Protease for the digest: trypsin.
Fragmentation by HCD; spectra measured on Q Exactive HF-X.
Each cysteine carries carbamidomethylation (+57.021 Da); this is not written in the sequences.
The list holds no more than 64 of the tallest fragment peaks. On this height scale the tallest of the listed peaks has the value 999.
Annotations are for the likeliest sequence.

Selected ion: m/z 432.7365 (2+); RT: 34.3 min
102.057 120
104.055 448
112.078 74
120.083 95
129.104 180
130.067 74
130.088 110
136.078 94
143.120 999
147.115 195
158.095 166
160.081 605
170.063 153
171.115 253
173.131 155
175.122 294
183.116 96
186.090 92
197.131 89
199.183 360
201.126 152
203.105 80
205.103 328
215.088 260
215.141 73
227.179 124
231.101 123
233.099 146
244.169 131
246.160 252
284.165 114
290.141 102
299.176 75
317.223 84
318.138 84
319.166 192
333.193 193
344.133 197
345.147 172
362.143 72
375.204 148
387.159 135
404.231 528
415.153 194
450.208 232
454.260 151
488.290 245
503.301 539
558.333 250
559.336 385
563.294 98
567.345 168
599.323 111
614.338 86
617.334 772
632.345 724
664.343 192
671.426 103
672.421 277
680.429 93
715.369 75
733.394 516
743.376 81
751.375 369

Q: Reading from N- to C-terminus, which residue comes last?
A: Lysine, i.e. K.

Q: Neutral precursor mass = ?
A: Neutral mass = 2 × (m/z − 1.00728) = 863.458 Da.

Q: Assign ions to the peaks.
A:
147.115: y1
319.166: y3
450.208: y4
563.294: y5
664.343: y6
751.375: y7
201.126: b2
129.104: y1-H2O
130.088: y1-NH3
183.116: b2-H2O
284.165: b3-H2O
173.131: a2
104.055: imm M

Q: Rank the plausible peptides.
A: ISTLMGDK
Estimated confidence: very strong, 99%

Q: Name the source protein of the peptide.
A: DNA topoisomerase 4 subunit B (parE, A0A1D2L0P2, Brochothrix thermosphacta), residues 614 to 621.

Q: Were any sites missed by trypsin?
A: Missed cleavages: none.

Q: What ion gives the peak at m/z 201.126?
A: The peak at m/z 201.126 belongs to b2, i.e. the first 2 residues (IS), charge 1+.

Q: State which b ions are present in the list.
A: b2.